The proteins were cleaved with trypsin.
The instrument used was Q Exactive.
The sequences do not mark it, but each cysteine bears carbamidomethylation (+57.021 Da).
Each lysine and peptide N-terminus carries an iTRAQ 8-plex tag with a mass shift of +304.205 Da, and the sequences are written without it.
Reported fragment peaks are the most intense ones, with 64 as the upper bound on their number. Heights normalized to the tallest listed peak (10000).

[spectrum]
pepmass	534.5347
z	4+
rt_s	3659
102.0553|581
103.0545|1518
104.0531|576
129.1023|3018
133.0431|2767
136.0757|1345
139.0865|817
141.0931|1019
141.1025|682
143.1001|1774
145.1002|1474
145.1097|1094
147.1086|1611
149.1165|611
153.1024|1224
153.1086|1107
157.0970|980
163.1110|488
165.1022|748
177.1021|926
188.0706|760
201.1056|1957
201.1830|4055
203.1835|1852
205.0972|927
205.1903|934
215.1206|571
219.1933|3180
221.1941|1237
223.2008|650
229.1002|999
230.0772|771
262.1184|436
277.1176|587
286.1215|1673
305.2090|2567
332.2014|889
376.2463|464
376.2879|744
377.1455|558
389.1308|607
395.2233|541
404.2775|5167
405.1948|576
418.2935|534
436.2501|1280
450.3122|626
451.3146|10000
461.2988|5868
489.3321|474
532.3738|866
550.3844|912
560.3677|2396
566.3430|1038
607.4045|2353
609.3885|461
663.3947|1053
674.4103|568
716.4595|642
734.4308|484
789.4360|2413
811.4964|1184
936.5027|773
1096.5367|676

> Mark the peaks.
451.3146	y(1)+
550.3844	y(2)+
607.4045	y(3)+
811.4964	y(5)+
404.2775	b(1)+
461.2988	b(2)+
560.3677	b(3)+
674.4103	b(4)+
789.4360	b(5)+
936.5027	b(6)+
1096.5367	b(7)+
376.2879	a(1)+
532.3738	a(3)+
262.1184	internal GFG
286.1215	internal PMG
377.1455	internal NDF
389.1308	internal CPM
104.0531	imm M
133.0431	imm C(cam)
305.2090	cleaved tag

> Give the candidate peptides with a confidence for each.
  VGVNDFCPMGFGVK [99%]

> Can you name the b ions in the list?
b1, b2, b3, b4, b5, b6 and b7.